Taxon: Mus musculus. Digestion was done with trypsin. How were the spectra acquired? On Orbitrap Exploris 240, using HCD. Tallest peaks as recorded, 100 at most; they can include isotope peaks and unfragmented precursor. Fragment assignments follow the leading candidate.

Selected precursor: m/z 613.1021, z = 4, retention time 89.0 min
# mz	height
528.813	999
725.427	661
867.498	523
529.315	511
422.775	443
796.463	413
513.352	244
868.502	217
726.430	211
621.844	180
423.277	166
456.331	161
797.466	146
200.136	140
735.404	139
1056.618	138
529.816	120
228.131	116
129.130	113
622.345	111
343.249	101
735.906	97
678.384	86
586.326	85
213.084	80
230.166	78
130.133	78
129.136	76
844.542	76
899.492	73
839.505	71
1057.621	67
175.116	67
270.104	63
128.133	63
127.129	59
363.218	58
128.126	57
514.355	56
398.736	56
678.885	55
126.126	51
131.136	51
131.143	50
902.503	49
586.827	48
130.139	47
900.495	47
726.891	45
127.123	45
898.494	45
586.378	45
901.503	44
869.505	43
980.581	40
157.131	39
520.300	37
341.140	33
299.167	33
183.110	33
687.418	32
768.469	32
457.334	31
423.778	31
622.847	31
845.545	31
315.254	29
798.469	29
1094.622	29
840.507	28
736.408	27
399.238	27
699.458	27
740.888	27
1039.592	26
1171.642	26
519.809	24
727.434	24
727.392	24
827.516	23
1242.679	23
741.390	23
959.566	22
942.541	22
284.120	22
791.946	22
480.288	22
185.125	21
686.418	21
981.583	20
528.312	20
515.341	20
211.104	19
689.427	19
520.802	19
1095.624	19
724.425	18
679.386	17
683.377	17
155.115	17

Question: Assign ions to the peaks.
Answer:
175.116	y1
844.542	y6
422.775	y6^2
959.566	y7
480.288	y7^2
1056.618	y8
528.813	y8^2
1171.642	y9
586.326	y9^2
1242.679	y10
621.844	y10^2
678.384	y11^2
735.404	y12^2
791.946	y13^2
343.249	b1
456.331	b2
513.352	b3
725.427	b5
796.463	b6
867.498	b7
980.581	b8
1094.622	b9
514.355	y2-H2O
515.341	y2-NH3
586.378	y3-NH3
699.458	y4-NH3
827.516	y6-NH3
942.541	y7-NH3
1039.592	y8-NH3
519.809	y8-H2O^2
520.300	y8-NH3^2
726.891	y12-NH3^2
315.254	a1
768.469	a6
839.505	a7
157.131	int AI-CO
185.125	int AI
200.136	int IN-CO
213.084	int PD
228.131	int IN
270.104	int GPD
284.120	int PDA
299.167	int AIN
341.140	int GPDA
230.166	tag ion
126.126	tag reporter
127.123	tag reporter
127.129	tag reporter
128.126	tag reporter
128.133	tag reporter
129.130	tag reporter
129.136	tag reporter
130.133	tag reporter
130.139	tag reporter
131.136	tag reporter
131.143	tag reporter
423.277	y6^2 13C
423.778	y6^2 13C2
457.334	b2 13C
520.802	y8-NH3^2 13C
529.315	y8^2 13C
529.816	y8^2 13C2
586.827	y9^2 13C
622.345	y10^2 13C
622.847	y10^2 13C2
678.885	y11^2 13C
679.386	y11^2 13C2
726.430	b5 13C
727.392	y12-NH3^2 13C
727.434	b5 13C2
735.906	y12^2 13C
736.408	y12^2 13C2
797.466	b6 13C
798.469	b6 13C2
840.507	a7 13C
845.545	y6 13C
868.502	b7 13C
869.505	b7 13C2
981.583	b8 13C
1057.621	y8 13C
1095.624	b9 13C

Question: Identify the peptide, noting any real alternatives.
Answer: {"(tmt)-LLGPDAAINLADPDGALAK(tmt)R": "99%"}